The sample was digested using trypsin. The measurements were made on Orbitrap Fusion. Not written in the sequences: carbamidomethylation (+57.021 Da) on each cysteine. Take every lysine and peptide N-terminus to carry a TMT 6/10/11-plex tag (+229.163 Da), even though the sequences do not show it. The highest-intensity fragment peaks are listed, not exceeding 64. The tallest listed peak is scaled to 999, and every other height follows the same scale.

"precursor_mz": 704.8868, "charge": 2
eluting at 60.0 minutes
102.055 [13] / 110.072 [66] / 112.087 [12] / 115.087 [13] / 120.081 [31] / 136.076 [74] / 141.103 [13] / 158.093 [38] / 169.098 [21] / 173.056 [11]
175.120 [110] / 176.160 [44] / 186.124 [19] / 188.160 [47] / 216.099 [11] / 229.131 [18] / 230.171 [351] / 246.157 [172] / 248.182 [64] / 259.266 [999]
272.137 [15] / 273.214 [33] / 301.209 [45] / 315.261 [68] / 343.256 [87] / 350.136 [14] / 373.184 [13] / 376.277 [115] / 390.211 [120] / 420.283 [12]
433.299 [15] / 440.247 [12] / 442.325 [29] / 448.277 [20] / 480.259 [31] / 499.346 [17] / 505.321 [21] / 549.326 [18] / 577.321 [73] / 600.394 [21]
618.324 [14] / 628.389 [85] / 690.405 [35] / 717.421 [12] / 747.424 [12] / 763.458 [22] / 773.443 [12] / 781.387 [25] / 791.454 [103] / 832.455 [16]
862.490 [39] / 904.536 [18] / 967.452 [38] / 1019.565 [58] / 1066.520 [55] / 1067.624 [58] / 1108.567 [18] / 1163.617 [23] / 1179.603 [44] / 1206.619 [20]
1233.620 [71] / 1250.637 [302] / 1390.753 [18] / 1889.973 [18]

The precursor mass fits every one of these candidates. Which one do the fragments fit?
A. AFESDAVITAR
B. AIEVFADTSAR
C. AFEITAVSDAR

C, which is AFEITAVSDAR.

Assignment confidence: very high
Fragment matches: 102.055 (imm E), 112.087 (imm R-17), 120.081 (imm F), 158.093 (y1-17), 175.120 (y1), 229.131 (y2-17), 230.171 (intact tag), 246.157 (y2), 273.214 (a1), 301.209 (b1), 420.283 (a2), 448.277 (b2), 549.326 (a3), 577.321 (b3), 618.324 (y6), 690.405 (b4), 763.458 (a5), 773.443 (b5-18), 791.454 (b5), 832.455 (y8), 862.490 (b6), 1108.567 (y10), 1163.617 (b9)